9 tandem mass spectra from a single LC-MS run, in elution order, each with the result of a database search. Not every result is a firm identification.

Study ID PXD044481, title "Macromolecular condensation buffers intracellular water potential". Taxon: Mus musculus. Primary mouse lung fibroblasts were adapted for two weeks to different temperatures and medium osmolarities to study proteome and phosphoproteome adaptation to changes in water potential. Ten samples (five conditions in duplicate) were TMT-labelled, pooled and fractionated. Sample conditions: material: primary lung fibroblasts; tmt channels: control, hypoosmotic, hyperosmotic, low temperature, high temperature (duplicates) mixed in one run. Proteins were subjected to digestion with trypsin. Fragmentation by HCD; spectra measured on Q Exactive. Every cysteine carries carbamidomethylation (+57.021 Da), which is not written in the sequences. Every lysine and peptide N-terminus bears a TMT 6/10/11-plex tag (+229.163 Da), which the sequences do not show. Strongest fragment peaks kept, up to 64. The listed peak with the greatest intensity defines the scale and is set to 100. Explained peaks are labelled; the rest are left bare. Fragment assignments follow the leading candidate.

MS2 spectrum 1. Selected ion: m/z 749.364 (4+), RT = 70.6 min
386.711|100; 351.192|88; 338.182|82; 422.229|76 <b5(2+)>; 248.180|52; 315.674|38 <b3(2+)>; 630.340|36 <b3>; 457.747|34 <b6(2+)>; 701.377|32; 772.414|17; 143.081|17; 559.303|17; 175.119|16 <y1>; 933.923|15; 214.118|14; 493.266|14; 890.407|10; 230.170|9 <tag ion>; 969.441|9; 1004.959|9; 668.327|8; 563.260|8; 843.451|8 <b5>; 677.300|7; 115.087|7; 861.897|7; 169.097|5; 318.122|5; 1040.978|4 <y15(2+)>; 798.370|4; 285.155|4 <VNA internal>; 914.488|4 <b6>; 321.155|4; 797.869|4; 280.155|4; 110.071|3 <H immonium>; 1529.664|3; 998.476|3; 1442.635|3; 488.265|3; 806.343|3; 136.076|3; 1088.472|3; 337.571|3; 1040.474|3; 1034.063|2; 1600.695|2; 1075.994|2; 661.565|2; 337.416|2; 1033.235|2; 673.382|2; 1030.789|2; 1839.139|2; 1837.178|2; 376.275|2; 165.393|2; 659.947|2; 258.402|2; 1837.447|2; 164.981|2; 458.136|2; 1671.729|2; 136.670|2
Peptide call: DREVNAVDSEHEKNVMNDAWR plus a sodium ion in place of a proton (+21.982 Da), site not determined
Confidence in the match: 40%
Measured neutral mass: 2993.427 Da

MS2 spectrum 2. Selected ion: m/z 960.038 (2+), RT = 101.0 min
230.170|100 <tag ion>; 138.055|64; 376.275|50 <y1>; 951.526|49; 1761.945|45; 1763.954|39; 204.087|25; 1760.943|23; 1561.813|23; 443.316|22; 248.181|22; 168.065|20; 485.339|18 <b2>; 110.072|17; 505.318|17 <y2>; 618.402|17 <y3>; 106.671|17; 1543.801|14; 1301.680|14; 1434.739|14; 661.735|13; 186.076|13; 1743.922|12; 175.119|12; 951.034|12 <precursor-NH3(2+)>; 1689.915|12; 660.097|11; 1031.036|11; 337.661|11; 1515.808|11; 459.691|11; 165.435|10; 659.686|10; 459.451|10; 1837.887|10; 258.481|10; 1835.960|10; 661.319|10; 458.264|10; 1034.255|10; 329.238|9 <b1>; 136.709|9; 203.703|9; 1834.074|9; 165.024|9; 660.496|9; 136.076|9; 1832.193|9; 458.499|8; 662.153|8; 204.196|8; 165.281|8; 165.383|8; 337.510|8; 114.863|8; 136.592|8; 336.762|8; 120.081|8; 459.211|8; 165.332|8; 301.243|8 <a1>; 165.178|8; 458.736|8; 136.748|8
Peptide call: VRPSEEMIELEK picked at isotope +1
Confidence in the match: 60%
Measured neutral mass: 1918.061 Da (M+1 peak)

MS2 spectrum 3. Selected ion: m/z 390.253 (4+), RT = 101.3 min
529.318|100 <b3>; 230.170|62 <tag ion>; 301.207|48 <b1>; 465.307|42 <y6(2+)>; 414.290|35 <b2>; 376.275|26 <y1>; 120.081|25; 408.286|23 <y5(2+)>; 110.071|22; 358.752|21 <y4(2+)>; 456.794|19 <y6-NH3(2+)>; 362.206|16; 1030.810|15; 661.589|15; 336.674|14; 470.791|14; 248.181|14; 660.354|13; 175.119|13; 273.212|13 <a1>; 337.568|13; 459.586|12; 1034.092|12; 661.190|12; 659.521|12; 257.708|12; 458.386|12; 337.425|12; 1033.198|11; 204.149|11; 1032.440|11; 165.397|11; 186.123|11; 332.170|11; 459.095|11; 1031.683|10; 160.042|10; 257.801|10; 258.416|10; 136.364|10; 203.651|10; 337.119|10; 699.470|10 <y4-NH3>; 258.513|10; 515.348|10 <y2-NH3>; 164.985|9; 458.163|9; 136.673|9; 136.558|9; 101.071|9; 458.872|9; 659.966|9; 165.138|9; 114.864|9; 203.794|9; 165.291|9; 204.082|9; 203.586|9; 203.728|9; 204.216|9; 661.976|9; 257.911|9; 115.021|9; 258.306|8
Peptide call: ALDVNVALRK picked at isotope +1
Confidence in the match: 99%
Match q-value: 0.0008
From protein: Retinol-binding protein 1 (Rbp1, Q00915)
Position in protein: 23-32
Measured neutral mass: 1556.983 Da (M+1 peak)

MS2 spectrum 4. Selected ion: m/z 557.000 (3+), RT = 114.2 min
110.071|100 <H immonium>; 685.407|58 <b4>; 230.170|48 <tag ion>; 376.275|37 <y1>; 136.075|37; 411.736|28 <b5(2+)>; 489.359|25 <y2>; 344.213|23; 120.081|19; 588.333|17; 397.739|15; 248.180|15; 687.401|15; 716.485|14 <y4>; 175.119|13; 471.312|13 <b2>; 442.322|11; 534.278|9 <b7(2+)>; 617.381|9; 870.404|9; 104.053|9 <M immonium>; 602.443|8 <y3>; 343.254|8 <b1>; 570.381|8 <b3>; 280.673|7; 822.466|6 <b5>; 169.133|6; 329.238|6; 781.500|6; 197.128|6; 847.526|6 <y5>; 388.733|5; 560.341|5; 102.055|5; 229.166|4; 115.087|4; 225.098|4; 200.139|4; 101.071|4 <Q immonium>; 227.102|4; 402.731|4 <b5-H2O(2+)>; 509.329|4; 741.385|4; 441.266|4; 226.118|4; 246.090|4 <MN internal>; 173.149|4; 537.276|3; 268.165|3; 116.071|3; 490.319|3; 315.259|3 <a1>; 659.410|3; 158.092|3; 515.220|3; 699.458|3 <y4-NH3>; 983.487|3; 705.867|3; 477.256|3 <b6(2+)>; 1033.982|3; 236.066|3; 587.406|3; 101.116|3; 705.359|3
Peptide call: LQVDHMNLLK
Confidence in the match: 99%
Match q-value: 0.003
From protein: Nucleobindin-1 (Nucb1, Q02819)
Position in protein: 126-135
Measured neutral mass: 1667.978 Da

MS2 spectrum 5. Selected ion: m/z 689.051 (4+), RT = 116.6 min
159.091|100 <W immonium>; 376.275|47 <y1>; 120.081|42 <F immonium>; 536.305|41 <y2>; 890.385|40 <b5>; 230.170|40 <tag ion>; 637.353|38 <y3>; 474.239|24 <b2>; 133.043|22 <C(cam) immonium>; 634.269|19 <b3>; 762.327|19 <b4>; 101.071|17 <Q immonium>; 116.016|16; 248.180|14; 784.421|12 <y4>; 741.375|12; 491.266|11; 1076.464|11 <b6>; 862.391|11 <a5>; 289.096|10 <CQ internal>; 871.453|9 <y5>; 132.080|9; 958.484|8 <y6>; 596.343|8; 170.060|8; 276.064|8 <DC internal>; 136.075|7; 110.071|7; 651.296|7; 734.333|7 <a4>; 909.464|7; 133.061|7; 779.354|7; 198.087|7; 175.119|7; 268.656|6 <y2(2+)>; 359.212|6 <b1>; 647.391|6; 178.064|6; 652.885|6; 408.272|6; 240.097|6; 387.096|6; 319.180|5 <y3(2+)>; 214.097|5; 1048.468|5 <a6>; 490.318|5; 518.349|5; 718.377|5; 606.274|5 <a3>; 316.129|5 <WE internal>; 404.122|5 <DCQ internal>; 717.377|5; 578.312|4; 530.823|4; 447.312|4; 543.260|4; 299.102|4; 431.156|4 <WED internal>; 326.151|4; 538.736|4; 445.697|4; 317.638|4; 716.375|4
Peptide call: EDCQQWWEDCQSSFTCK picked at isotope +1
Confidence in the match: 99%
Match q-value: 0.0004
From protein: Folate receptor alpha (Folr1, P35846)
Position in protein: 135-151
Measured neutral mass: 2752.175 Da (M+1 peak)

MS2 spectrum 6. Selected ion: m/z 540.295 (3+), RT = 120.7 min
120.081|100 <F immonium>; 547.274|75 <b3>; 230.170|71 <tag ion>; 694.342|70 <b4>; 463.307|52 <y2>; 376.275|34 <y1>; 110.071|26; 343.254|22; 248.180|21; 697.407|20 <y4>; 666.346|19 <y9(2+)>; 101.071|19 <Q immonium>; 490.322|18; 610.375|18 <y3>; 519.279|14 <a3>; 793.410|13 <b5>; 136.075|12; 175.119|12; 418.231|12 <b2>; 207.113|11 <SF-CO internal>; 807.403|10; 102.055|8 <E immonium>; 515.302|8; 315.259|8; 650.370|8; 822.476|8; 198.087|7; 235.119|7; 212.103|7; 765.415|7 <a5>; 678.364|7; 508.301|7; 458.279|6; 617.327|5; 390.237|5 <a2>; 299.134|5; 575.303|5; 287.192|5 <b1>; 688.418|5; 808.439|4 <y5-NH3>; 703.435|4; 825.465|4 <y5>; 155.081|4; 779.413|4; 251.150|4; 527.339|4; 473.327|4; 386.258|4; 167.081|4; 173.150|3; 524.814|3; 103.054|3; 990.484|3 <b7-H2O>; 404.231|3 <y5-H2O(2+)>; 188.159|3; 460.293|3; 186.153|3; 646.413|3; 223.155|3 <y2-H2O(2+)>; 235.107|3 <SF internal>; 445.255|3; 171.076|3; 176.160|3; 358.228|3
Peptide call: GMEFVQSFSK picked at isotope +1
Confidence in the match: 99%
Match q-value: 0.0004
From protein: E3 ubiquitin-protein ligase RNF213 (Rnf213, E9Q555)
Position in protein: 4237-4246
Measured neutral mass: 1617.863 Da (M+1 peak)

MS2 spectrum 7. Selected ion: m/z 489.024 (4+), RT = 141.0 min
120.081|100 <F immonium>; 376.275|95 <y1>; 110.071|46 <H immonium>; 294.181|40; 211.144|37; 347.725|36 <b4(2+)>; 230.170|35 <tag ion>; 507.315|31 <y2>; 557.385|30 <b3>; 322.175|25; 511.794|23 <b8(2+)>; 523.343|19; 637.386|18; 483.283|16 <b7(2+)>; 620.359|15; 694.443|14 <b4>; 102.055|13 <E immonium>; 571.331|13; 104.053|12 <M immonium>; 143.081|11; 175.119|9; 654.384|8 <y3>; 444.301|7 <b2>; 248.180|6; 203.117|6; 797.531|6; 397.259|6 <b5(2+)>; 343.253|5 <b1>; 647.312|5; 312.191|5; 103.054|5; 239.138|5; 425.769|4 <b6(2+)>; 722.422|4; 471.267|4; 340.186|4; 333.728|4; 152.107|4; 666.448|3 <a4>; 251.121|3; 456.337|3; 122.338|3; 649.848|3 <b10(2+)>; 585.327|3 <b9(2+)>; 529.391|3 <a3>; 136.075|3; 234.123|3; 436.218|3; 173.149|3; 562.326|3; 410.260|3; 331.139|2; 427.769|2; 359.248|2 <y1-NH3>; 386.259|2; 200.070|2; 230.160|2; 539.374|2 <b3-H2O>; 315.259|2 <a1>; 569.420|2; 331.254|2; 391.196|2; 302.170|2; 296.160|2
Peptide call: LTLHVGDGFEFMK picked at isotope +1
Confidence in the match: 99%
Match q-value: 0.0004
From protein: Spermidine synthase (Srm, Q64674)
Position in protein: 149-161
Measured neutral mass: 1952.067 Da (M+1 peak)

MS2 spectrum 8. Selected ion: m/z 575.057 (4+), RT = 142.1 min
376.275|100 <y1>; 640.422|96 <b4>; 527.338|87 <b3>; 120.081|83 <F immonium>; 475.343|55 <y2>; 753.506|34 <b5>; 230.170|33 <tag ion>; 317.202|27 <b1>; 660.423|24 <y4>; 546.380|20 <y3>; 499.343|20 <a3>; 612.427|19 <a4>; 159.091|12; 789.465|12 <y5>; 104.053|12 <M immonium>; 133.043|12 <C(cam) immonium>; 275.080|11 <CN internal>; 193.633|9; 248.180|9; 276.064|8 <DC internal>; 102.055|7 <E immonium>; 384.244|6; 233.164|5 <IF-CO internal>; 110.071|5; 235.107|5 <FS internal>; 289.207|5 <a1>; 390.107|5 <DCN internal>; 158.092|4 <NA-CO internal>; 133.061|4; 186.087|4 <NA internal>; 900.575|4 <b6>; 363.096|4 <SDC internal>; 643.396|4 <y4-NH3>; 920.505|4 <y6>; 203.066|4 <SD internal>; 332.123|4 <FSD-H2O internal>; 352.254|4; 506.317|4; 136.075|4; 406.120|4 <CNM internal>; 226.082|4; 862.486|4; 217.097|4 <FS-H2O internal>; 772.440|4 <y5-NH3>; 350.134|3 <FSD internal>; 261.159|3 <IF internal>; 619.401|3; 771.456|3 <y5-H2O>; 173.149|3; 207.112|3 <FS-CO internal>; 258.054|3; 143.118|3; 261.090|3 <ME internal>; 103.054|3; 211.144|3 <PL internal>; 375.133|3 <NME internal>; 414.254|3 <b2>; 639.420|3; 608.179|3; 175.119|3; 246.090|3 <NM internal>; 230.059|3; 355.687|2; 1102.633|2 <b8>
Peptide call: SPLIIFSDCNMENAVK picked at isotope +1
Confidence in the match: 98%
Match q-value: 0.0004
From protein: 4-trimethylaminobutyraldehyde dehydrogenase (Aldh9a1, Q9JLJ2)
Position in protein: 259-274
Measured neutral mass: 2296.199 Da (M+1 peak)

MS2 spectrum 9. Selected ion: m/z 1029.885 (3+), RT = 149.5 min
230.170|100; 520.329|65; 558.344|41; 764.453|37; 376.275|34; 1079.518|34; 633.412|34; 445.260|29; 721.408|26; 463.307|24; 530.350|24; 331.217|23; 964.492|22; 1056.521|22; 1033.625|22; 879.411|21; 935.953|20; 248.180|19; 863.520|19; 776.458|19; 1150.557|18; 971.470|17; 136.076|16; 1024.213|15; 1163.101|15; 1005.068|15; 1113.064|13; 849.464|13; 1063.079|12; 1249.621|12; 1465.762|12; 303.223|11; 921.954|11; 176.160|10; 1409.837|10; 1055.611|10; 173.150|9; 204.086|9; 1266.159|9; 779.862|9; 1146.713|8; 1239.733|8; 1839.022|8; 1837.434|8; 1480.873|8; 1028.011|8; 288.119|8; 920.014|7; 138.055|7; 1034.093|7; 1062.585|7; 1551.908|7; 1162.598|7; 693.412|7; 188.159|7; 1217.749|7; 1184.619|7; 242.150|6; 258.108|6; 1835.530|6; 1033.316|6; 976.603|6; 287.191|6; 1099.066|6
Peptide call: no confident match
Measured neutral mass: 3086.633 Da